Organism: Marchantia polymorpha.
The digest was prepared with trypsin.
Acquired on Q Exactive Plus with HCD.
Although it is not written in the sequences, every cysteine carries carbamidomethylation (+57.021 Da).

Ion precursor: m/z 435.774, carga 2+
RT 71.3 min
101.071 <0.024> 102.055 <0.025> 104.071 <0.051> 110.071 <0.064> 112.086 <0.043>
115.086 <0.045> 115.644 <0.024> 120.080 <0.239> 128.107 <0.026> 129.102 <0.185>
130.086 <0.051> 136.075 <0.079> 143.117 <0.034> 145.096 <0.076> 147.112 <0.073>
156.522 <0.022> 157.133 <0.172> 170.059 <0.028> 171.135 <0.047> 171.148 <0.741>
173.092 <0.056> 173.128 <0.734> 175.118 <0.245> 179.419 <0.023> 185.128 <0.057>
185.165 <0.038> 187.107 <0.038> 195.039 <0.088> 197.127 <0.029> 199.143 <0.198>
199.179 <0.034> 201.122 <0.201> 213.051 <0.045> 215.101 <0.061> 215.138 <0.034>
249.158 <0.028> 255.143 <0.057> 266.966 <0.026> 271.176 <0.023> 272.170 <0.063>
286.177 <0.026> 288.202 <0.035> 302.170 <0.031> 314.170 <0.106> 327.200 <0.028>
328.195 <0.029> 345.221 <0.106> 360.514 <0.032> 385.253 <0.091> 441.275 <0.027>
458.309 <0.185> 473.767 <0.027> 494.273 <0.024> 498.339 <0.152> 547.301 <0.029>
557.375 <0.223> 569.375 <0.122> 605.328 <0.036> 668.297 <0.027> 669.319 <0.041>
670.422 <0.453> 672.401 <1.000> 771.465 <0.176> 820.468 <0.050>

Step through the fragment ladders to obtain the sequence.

Charge 2+ and m/z 435.774 put the neutral mass of the precursor at 869.533 Da.

y ions read from the C-terminal end; the starting point is water plus a proton (19.018):
y1 175.118: +156.100 = R
y2 288.202: +113.084 = L/I
y3 345.221: +57.019 = G
y4 458.309: +113.088 = L/I
y5 557.375: +99.066 = V
y6 672.401: +115.026 = D
y7 771.465: +99.064 = V
Intact peptide (MH+) less the final y ion: 99.08 = V

b ladder from the N-terminus, baseline proton = 1.007:
b2 199.143: +198.136 = possibly V + V
b3 314.170: +115.027 = D

We match the spectrum to VVDVLGLR, calculated mass 869.533 Da. These steps cannot tell L from I.

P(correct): 99%
Peak identities: 112.086: imm(R-NH3), 171.148: a2, 175.118: y1, 187.107: int(VD-CO), 199.143: b2, 215.101: int(VD), 271.176: y2-NH3, 286.177: a3, 288.202: y2, 314.170: b3, 328.195: y3-NH3, 345.221: y3, 441.275: y4-NH3, 458.309: y4, 557.375: y5, 672.401: y6, 771.465: y7